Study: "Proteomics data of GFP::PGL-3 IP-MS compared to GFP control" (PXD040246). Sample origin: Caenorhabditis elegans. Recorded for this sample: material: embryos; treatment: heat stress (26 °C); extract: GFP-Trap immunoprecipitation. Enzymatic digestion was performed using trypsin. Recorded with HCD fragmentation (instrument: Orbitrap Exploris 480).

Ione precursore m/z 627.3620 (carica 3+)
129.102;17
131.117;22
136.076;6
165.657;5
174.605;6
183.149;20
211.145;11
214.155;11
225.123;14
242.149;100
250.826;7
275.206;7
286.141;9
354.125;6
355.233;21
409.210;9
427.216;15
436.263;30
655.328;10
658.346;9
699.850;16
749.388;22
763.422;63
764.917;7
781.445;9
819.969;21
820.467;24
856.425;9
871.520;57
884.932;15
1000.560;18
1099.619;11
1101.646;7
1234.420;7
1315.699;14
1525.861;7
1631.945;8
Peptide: IQIPLSEVEPASEIVKK (fairly confident, 90%)
Modified residues: none
Formula: C85H146N20O27
Calculated monoisotopic mass: 1879.0666 Da
Matched intensity: 75%
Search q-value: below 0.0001
Peaks accounted for: 242.149 (b2+) | 763.422 (y14++) | 871.520 (y8+) | 436.263 (y8++) | 820.467 (y15++ M+1) | 819.969 (y15++) | 355.233 (b3+) | 183.149 (internal-IP-CO) | 1000.560 (y9+) | 129.102 (y1-H2O+) | 427.216 (internal-PLSE) | 1315.699 (y12+) | 225.123 (b2-NH3+) | 214.155 (a2+) | 1099.619 (y10+) | 211.145 (internal-IP) | 655.328 (internal-PLSEVE) | 658.346 (y12++) | 781.445 (b7+) | 1525.861 (y14+) | 275.206 (y2+)